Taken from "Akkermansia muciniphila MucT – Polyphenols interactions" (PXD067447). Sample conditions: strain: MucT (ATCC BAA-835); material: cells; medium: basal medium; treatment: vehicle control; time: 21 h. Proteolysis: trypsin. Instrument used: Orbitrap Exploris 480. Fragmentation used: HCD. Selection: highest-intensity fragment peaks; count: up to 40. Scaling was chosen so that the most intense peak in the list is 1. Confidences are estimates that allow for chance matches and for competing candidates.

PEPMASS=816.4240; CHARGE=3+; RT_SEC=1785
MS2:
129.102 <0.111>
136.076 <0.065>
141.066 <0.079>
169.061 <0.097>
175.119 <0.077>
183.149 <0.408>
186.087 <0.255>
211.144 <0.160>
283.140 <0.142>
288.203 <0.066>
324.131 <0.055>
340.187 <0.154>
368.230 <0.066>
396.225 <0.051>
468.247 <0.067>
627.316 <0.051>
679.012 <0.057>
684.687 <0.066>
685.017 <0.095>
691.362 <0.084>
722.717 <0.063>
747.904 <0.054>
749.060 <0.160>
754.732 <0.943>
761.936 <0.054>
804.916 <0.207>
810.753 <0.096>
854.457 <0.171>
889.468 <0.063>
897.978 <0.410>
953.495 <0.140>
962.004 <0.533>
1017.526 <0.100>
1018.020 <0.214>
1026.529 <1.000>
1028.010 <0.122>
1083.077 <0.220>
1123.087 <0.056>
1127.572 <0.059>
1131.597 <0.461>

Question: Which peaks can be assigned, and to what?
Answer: 1026.529 (y17^2+) | 754.732 (y19^3+) | 962.004 (y16^2+) | 1131.597 (y19^2+) | 897.978 (y15^2+) | 183.149 (internal-PI-CO) | 186.087 (b2) | 1083.077 (y18^2+) | 1018.020 (y17-NH3^2+) | 854.457 (y14^2+) | 211.144 (internal-PI) | 340.187 (internal-PIE) | 283.140 (b3) | 953.495 (y16-NH3^2+) | 1017.526 (y17-H2O^2+) | 169.061 (b2-NH3) | 810.753 (parent-NH3^3+) | 691.362 (y11^2+) | 175.119 (y1) | 468.247 (internal-PIEQ) | 368.230 (a4) | 136.076 (imm(Y)) | 889.468 (y15-NH3^2+) | 1123.087 (y19-NH3^2+) | 747.904 (y12^2+) | 627.316 (y10^2+) | 396.225 (b4)

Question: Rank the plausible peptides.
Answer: ANPIEQSVNLKNMNGPVRYFR
Reliability: 99%
Competing matches: none found